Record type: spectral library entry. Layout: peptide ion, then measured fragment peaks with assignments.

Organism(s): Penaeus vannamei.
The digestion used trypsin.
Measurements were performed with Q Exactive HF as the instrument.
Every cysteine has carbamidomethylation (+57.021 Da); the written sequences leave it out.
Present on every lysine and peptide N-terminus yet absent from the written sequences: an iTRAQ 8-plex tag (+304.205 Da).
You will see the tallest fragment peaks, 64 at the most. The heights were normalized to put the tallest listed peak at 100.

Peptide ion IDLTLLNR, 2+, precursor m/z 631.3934
moz:110.071 | y:4
moz:112.086 | y:3 | assignment:imm R-NH3
moz:141.092 | y:2
moz:143.098 | y:6
moz:143.110 | y:2
moz:145.098 | y:8
moz:145.109 | y:3
moz:147.109 | y:2
moz:158.080 | y:15
moz:158.092 | y:2 | assignment:y1-NH3
moz:160.087 | y:7
moz:161.110 | y:2
moz:162.094 | y:10
moz:163.097 | y:40
moz:163.110 | y:5
moz:175.118 | y:19 | assignment:y1
moz:190.126 | y:4
moz:201.181 | y:20
moz:203.182 | y:2
moz:219.192 | y:12
moz:221.193 | y:3
moz:253.078 | y:4
moz:255.107 | y:2
moz:264.135 | y:4
moz:267.140 | y:2
moz:272.133 | y:6 | assignment:y2-NH3
moz:289.161 | y:4 | assignment:y2
moz:291.149 | y:23
moz:293.156 | y:7
moz:294.156 | y:49
moz:305.208 | y:9 | assignment:intact tag
moz:323.215 | y:4
moz:385.217 | y:4 | assignment:y3-NH3
moz:390.296 | y:4 | assignment:a1
moz:402.244 | y:4 | assignment:y3
moz:418.292 | y:18 | assignment:b1
moz:425.235 | y:2
moz:434.249 | y:7
moz:451.311 | y:3
moz:453.258 | y:11
moz:457.268 | y:6
moz:515.327 | y:5 | assignment:y4
moz:533.319 | y:28 | assignment:b2
moz:551.330 | y:2
moz:557.286 | y:100
moz:616.377 | y:8 | assignment:y5
moz:622.878 | y:4 | assignment:precursor-NH3++
moz:645.409 | y:3
moz:646.399 | y:3 | assignment:b3
moz:712.442 | y:2 | assignment:y6-NH3
moz:729.457 | y:33 | assignment:y6
moz:747.447 | y:5 | assignment:b4
moz:827.473 | y:2
moz:842.519 | y:2 | assignment:b5-H2O
moz:844.486 | y:21 | assignment:y7
moz:854.464 | y:2
moz:860.543 | y:4 | assignment:b5
moz:957.571 | y:38
moz:1043.586 | y:9
moz:1099.659 | y:2
moz:1101.667 | y:7
moz:1102.655 | y:3
moz:1117.673 | y:6
moz:1119.672 | y:14
Certainty: very strong, 99%